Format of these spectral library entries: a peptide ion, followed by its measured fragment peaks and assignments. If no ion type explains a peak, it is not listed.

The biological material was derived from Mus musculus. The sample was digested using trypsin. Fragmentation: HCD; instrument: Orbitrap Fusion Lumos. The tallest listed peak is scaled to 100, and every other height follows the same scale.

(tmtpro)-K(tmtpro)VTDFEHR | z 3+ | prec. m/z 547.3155
- 110.072 | 17 [immonium H];
- 158.093 | 15 [y1-NH3];
- 175.119 | 100 [y1];
- 305.215 | 11 [whole tag];
- 312.178 | 68 [y2];
- 526.835 | 35 [b4++];
- 588.290 | 62 [y4];
- 600.370 | 8 [b5++];
- 664.891 | 36 [b6++];
- 804.363 | 8 [y6];
- 903.435 | 10 [y7]
P(correct): 0.90

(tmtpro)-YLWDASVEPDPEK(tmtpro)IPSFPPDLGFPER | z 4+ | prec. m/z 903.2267
- 120.081 | 12 [immonium F];
- 159.092 | 22 [immonium W];
- 159.113 | 12 [internal SV-CO];
- 167.081 | 9 [internal PS-H2O];
- 175.119 | 12 [y1];
- 185.092 | 13 [internal PS];
- 187.108 | 10 [internal SV];
- 213.087 | 28 [internal PD];
- 227.102 | 14 [internal EP];
- 302.114 | 22 [internal WD];
- 305.215 | 29 [whole tag];
- 310.140 | 11 [internal PDP];
- 384.188 | 12 [y3-NH3];
- 401.215 | 16 [y3];
- 415.198 | 11 [internal LWD];
- 440.282 | 10 [a1];
- 468.278 | 70 [b1];
- 514.265 | 37 [y9++];
- 562.352 | 11 [internal EK(tmtpro)];
- 581.362 | 100 [b2];
- 605.306 | 10 [y5];
- 659.407 | 26 [internal PEK(tmtpro)];
- 718.390 | 69 [y6];
- 767.441 | 36 [b3];
- 772.491 | 34 [internal PEK(tmtpro)I];
- 833.417 | 10 [y7];
- 871.491 | 26 [internal PDPEK(tmtpro)];
- 882.470 | 71 [b4];
- 930.469 | 29 [y8];
- 953.510 | 35 [b5];
- 956.573 | 12 [internal PEK(tmtpro)IPS];
- 984.572 | 21 [internal PDPEK(tmtpro)I];
- 1022.528 | 73 [b6-H2O];
- 1027.522 | 57 [y9];
- 1040.538 | 35 [b6];
- 1065.581 | 25 [y16++];
- 1066.084 | 42 [y16++ isotope];
- 1121.592 | 9 [b7-H2O];
- 1139.602 | 7 [b7];
- 1171.626 | 8 [y18++];
- 1174.590 | 9 [y10];
- 1261.623 | 11 [y11];
- 1268.646 | 22 [b8];
- 1358.674 | 71 [y12];
- 1359.678 | 91 [y12 isotope]
P(correct): 0.99